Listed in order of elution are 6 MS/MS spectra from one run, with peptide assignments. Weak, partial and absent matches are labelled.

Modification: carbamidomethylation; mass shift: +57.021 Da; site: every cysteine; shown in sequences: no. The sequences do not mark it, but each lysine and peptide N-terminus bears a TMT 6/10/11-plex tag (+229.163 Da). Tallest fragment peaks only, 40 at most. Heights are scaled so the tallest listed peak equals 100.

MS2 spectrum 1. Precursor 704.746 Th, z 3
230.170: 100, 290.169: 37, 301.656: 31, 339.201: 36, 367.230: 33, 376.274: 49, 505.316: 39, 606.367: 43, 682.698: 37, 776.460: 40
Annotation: 376.274 -> y1, 505.316 -> y2, 606.367 -> y3, 367.230 -> b1, 339.201 -> b4^2+, 776.460 -> b5, 230.170 -> tag ion
Candidate: HPNVVILTTSNVTEK as its M+2 isotope 0.90
Backbone bonds with an ion: 6 of 14
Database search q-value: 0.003
Observed mass: 2111.216 Da (M+2 peak)
Order taken from the database: P2-V4, I6-V12

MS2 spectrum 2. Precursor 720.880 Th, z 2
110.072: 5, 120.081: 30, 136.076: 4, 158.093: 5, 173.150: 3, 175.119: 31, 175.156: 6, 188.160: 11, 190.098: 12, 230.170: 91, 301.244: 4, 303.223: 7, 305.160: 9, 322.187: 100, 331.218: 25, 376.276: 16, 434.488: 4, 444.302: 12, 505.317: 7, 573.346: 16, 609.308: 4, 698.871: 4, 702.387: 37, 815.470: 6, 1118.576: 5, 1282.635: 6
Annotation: 175.119 -> y1, 322.187 -> y2, 331.218 -> b1, 444.302 -> b2, 573.346 -> b3, 702.387 -> b4, 815.470 -> b5, 1118.576 -> b8, 158.093 -> y1-NH3, 305.160 -> y2-NH3, 303.223 -> a1, 120.081 -> Imm-F, 230.170 -> tag ion
Candidate: TLEEITSDFR as its M+1 isotope 0.99
Backbone bonds with an ion: 7 of 9
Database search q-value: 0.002
Observed mass: 1439.745 Da (M+1 peak)
Order taken from the database: T6-D8

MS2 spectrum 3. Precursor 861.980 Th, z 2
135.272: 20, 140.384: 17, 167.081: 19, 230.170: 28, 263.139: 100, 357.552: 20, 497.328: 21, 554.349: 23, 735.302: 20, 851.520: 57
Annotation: 263.139 -> y2, 497.328 -> b3, 554.349 -> b4, 851.520 -> b7, 230.170 -> tag ion
Candidate: GPIGPLSPSPSVAAPF 0.90
Backbone bonds with an ion: 4 of 15
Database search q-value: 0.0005
Observed mass: 1721.945 Da
Order taken from the database: G1-I3, P5-S7, P8-A14, P15-F16

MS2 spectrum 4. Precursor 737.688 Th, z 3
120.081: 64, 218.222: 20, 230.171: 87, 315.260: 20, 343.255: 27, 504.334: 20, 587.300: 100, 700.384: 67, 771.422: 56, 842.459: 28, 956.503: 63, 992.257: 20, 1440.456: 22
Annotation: 587.300 -> b3, 700.384 -> b4, 771.422 -> b5, 842.459 -> b6, 956.503 -> b7, 120.081 -> Imm-F, 230.171 -> tag ion
Candidate: NENLAANFLLQQNFDDD as its M+1 isotope 0.90
Backbone bonds with an ion: 5 of 16
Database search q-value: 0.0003
Observed mass: 2210.042 Da (M+1 peak)
Order taken from the database: N1-N3, F8-D17

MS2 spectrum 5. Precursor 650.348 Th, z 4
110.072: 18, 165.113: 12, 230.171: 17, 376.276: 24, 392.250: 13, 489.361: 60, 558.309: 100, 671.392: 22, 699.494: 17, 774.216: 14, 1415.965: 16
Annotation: 376.276 -> y1, 489.361 -> y2, 699.494 -> y4, 558.309 -> b3, 671.392 -> b4, 110.072 -> Imm-H, 230.171 -> tag ion
Candidate: NVDLLSEM(ox)LQEHDEPILK as its M+1 isotope 0.70; NVDLLSEMLQEH(ox)DEPILK as its M+1 isotope 0.15; NVDLLSEM(ox)LQ(deam)EHDEPILK 0.05
Observed mass: 2597.363 Da (M+1 peak)

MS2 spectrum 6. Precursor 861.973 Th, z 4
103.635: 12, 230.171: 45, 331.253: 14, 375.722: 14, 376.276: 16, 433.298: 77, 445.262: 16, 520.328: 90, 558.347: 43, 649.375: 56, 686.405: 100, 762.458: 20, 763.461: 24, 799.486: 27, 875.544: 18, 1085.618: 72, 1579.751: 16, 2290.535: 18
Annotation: 376.276 -> y1, 433.298 -> y2, 520.328 -> y3, 649.375 -> y4, 762.458 -> y5, 875.544 -> y6, 445.262 -> b2, 558.347 -> b3, 686.405 -> b4, 799.486 -> b5, 1085.618 -> b8, 230.171 -> tag ion, 763.461 -> y5 iso1
Candidate: NTLQLSAQPGSLCGLSAVDQSVLILESGK as its M+1 isotope 0.90
Backbone bonds with an ion: 11 of 28
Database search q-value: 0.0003
Observed mass: 3443.863 Da (M+1 peak)
Order taken from the database: N1-T2, S6-Q8, P9-L23

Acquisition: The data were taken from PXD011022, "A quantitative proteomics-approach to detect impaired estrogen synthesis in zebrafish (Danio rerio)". Taxon: Danio rerio. Digestion of the proteins employed trypsin. Tandem mass spectra were obtained on Q Exactive.